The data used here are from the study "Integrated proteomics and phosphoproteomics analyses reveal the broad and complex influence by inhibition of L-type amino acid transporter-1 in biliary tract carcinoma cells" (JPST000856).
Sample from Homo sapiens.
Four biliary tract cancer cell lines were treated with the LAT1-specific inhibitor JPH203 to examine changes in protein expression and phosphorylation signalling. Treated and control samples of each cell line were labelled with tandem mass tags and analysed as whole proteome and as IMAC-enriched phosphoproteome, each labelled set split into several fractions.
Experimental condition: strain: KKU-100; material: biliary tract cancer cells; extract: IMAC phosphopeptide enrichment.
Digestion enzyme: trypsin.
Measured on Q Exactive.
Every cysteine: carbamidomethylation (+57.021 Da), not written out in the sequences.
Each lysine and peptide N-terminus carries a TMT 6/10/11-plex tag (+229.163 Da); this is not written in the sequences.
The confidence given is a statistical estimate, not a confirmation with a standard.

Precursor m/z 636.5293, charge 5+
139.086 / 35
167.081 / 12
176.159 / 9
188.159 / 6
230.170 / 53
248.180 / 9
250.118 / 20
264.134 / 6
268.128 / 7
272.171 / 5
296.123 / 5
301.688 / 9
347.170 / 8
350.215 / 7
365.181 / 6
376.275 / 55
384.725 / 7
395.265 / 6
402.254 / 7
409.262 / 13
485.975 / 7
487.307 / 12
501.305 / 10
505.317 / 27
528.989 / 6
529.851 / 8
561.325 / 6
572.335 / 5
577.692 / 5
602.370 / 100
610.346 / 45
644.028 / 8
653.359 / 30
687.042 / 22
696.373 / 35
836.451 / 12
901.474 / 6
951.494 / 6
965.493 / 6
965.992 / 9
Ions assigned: 376.275 (y1), 505.317 (y2), 602.370 (y3), 301.688 (y3^2+), 350.215 (y4^2+), 409.262 (b3^2+), 501.305 (b5^2+), 485.975 (b7^3+), 528.989 (b8^3+), 610.346 (b10^3+), 653.359 (b11^3+), 696.373 (b12^3+), 487.307 (y2-18), 384.725 (y5-98^2+), 230.170 (tag ion)
Top candidate: EKTPSPKEEDEEPES[Phospho]PPEK
Certainty: good
Alternative assignments: nothing close
PTMs: phosphorylation on S15
Chemical formula: C124[13C]16H225N26[15N]4O50P
Calculated monoisotopic mass: 3177.6142 Da
Error: -1.3 ppm
Organism: Homo sapiens
Observed mass: 3177.610 Da
Order taken from the database: E1-T3, P4-S5, P6-K7, E9-D10, P13-S15